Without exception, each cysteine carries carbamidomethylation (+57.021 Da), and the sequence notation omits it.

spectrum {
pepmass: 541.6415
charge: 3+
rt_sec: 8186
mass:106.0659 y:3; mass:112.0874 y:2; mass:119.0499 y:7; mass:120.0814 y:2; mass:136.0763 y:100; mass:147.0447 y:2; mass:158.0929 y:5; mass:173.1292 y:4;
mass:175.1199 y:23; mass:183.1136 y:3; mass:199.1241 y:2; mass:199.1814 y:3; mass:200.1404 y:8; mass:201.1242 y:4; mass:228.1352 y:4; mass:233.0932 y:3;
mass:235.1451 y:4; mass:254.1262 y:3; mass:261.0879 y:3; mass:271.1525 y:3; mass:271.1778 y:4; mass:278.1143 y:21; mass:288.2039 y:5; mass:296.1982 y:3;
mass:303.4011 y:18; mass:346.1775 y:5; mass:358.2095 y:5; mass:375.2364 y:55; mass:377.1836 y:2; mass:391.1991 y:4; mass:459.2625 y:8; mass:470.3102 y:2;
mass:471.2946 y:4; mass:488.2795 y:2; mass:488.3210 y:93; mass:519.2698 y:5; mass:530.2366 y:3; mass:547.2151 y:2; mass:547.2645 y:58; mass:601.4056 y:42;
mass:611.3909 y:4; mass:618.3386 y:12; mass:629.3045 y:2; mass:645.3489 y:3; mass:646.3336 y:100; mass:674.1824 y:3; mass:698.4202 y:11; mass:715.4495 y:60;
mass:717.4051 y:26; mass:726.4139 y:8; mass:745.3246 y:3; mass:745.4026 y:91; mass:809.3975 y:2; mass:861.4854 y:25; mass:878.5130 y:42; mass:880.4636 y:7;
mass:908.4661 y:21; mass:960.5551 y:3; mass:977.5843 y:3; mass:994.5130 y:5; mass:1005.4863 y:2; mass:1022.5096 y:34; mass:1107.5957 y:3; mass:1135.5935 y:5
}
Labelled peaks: {"Imm-R-NH3": 112.0874, "Imm-F": 120.0814, "Imm-Y": 136.0763, "y1-NH3": 158.0929, "int LS-CO": 173.1292, "y1": 175.1199, "int LS-H2O": 183.1136, "int NL-CO": 200.1404, "int LS": 201.1242, "int NL": 228.1352, "b2-NH3": 254.1262, "b2": 271.1525, "y2-NH3": 271.1778, "int YN": 278.1143, "y2": 288.2039, "y3-NH3": 358.2095, "y3": 375.2364, "int VYN": 377.1836, "int YNL": 391.1991, "y4-H2O": 470.3102, "y4-NH3": 471.2946, "y4": 488.3210, "a4": 519.2698, "b4-NH3": 530.2366, "b4": 547.2645, "y5": 601.4056, "a5": 618.3386, "b5-NH3": 629.3045, "b5": 646.3336, "y6-NH3": 698.4202, "y6": 715.4495, "a6": 717.4051, "b6": 745.4026, "y7-NH3": 861.4854, "y7": 878.5130, "b7": 908.4661, "y8-NH3": 960.5551, "y8": 977.5843, "a8": 994.5130, "b8-NH3": 1005.4863, "b8": 1022.5096, "a9": 1107.5957, "b9": 1135.5935}
Putative IDs:
1. NRFEVVYNLLSLR, 0.99
Elemental formula: C74H119N21O20
Theoretical neutral mass: 1621.8940 Da
Precursor mass error: +5.3 ppm
Explained intensity: 91%
Cleavages seen: 10 of 12
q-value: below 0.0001
Protein: NADH dehydrogenase [ubiquinone] iron-sulfur protein 3, mitochondrial (ND-30, Q9VZU4)
Species: Drosophila melanogaster
Observed mass: 1621.903 Da
Order taken from the database: N1-R2, F3-E4

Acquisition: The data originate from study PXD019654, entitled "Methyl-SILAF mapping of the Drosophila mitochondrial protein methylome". The sample was taken from Drosophila melanogaster. Proteolysis was carried out with trypsin. Precursor fragmentation: HCD.